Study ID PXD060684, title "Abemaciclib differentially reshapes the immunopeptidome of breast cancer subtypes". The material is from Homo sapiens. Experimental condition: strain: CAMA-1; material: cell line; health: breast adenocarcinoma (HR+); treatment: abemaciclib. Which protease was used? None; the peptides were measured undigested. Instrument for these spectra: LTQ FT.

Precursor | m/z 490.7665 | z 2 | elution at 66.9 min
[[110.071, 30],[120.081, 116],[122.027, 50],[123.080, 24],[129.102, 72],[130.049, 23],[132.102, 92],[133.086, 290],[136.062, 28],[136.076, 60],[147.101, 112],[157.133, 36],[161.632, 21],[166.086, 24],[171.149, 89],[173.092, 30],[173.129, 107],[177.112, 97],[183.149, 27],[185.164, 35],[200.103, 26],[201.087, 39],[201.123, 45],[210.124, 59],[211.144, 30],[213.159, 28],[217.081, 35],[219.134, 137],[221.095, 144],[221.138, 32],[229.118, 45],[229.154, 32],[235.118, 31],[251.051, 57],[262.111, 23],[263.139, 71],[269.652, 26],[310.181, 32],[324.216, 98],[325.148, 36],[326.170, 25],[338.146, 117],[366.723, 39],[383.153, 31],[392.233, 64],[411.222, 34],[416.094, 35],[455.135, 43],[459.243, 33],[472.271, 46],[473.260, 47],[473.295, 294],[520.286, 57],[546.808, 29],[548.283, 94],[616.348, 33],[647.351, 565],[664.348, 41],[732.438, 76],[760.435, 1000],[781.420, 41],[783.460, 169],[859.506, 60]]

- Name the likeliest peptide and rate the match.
  AEHPIVIVC
Reliability: very strong
Other possibilities: n/a

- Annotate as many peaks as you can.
    110.071 immonium H
  122.027 y1
  173.092 a2
  201.087 b2
  221.095 y2
  338.146 b3
  520.286 a5
  548.283 b5
  647.351 b6
  732.438 a7
  760.435 b7
  859.506 b8

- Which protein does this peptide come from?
  Probable ATP-dependent RNA helicase DHX37 (DHX37, Q8IY37), residues 266 to 274.

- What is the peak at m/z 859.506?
  m/z 859.506 is b8: the first 8 residues (AEHPIVIV), charge 1+.

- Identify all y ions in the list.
  y1 and y2.